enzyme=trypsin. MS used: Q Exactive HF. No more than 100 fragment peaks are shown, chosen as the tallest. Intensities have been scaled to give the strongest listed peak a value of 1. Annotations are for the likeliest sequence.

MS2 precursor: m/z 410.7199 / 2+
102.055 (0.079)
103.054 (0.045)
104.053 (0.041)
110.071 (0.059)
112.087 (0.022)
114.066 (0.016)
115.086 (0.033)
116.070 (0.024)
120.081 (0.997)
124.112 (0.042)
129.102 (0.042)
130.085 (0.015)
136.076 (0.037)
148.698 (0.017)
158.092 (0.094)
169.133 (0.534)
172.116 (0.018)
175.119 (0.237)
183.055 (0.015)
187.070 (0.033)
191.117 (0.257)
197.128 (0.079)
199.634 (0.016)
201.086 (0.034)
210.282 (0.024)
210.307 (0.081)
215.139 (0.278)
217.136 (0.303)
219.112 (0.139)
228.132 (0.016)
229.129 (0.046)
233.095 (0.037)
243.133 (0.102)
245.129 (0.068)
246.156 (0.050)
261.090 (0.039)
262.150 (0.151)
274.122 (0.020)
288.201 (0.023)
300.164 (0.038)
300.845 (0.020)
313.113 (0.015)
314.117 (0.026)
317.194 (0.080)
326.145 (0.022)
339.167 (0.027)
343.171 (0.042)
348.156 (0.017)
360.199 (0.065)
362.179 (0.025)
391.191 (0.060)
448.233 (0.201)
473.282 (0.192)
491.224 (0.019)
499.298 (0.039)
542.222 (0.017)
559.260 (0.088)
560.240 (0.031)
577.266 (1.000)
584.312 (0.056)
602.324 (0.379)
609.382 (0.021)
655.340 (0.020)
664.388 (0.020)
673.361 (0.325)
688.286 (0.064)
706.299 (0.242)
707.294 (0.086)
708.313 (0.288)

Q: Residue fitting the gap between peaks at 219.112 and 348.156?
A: For a gap of 129.044, the match is glutamate (E), with residue mass 129.043.

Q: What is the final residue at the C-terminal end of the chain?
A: The residue is arginine (R).

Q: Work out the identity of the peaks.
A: E immonium (102.055), R-NH3 immonium (112.087), F immonium (120.081), y1-NH3 (158.092), y1 (175.119), a2 (191.117), b2 (219.112), y2-NH3 (229.129), y2 (246.156), y3-NH3 (343.171), b3 (348.156), y3 (360.199), y4 (473.282), y5-H2O (584.312), y5 (602.324), y6 (673.361)

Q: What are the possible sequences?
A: FAELNAR
Certainty: 99%
Other candidates: none

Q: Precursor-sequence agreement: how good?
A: Using the theoretical m/z of 410.7192, one obtains an error of +1.6 ppm.

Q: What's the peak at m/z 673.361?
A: The peak at m/z 673.361 is the ion y6, which here means the last 6 residues (AELNAR), charge 1+.

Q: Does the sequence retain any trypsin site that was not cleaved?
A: Missed cleavages: none.